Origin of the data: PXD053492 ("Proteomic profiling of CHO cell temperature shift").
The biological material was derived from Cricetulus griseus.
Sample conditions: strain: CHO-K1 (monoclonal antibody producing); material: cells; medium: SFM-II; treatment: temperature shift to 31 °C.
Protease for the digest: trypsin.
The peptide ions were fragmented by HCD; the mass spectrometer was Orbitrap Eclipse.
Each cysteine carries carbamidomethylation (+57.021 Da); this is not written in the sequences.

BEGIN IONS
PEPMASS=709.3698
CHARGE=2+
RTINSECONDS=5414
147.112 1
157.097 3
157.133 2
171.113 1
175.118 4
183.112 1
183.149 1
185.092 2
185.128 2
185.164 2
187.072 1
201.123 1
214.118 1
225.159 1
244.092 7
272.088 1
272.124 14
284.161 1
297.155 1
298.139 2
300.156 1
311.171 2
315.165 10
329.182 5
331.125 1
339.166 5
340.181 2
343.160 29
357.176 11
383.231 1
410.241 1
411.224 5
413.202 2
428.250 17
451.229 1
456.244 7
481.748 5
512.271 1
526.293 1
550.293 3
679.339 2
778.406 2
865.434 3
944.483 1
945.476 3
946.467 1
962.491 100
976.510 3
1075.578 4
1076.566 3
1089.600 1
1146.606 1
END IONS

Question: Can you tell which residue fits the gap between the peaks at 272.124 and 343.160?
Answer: gap=71.036; residue=alanine (A); residue mass=71.037

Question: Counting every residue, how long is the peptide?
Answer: The peptide has 13 residues.

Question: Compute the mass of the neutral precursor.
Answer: Neutral mass: 1416.725 Da; formula: (m/z − 1.00728) × 2.

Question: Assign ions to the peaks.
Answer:
  175.118 y1
  451.229 y3
  550.293 y4
  679.339 y5
  778.406 y6
  865.434 y7
  962.491 y8
  481.748 y8++
  1075.578 y9
  1146.606 y10
  157.097 b2
  272.124 b3
  343.160 b4
  456.244 b5
  944.483 y8-H2O
  315.165 a4
  428.250 a5
  157.133 internal AI-CO
  185.092 internal PS
  185.128 internal AI
  187.072 internal DA
  244.092 internal GDA
  284.161 internal PSV
  300.156 internal DAI
  357.176 internal GDAI
  413.202 internal PSVE
  512.271 internal PSVEV

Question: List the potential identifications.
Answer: VGDAIPSVEVFER (99%)

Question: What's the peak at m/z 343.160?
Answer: mz=343.160; ion=b4; description=the first 4 residues (VGDA), charge 1+

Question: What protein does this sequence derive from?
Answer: Peroxiredoxin-5 (Prdx5, G3I887), residues 57 to 69.

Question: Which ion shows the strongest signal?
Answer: At m/z 962.491 the ion is y8, which denotes the last 8 residues (PSVEVFER), charge 1+.

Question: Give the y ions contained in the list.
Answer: y1, y3, y4, y5, y6, y7, y8, y9 and y10.